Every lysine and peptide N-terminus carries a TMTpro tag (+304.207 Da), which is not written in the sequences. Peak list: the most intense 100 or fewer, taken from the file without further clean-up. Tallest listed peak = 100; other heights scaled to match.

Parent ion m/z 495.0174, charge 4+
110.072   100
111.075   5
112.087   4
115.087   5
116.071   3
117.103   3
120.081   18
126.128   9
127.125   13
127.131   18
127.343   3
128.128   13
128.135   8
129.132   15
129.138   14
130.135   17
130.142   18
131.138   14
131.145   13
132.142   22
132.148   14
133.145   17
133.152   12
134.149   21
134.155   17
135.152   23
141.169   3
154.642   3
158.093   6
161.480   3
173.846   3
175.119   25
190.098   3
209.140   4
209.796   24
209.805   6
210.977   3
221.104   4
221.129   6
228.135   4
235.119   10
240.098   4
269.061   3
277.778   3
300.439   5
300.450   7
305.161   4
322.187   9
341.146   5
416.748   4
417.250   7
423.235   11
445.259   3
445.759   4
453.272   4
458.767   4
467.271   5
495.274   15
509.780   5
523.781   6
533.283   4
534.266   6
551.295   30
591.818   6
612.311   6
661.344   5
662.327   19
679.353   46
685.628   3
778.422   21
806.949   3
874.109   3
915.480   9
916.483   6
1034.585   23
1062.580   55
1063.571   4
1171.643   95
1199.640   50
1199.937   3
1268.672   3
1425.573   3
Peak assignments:
110.072	immonium H
111.075	immonium H+i
112.087	immonium R-17
120.081	immonium F
126.128	reporter
127.125	reporter
127.131	reporter
128.128	reporter
128.135	reporter
129.132	reporter
129.138	reporter
130.135	reporter
130.142	reporter
131.138	reporter
131.145	reporter
132.142	reporter
132.148	reporter
133.145	reporter
133.152	reporter
134.149	reporter
134.155	reporter
135.152	reporter
158.093	y1-17
175.119	y1
228.135	internal VQ
235.119	internal HP
305.161	y2-17
322.187	y2
416.748	b4^2
423.235	y3
467.271	b5^2
533.283	y4-18
534.266	y4-17
551.295	y4
661.344	y5-18
662.327	y5-17
679.353	y5
778.422	y6
915.480	y7
916.483	y7+i
1034.585	a6
1062.580	b6
1171.643	a7
1199.640	b7
Interpretation: RHPHTEHVQQTFR [99%]
Bond coverage: 9 of 12 | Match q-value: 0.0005 | Protein: Heat shock protein beta-7 (HSPB7, Q9UBY9) | Organism: Homo sapiens | Measured neutral mass: 1976.040 Da

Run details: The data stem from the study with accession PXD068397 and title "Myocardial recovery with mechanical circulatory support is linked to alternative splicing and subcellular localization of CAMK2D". Sample origin: Homo sapiens. Proteolysis: trypsin. Data were collected on Q Exactive HF-X. Fragment m/z values are singly charged equivalents where a charge could be assigned, and as recorded otherwise.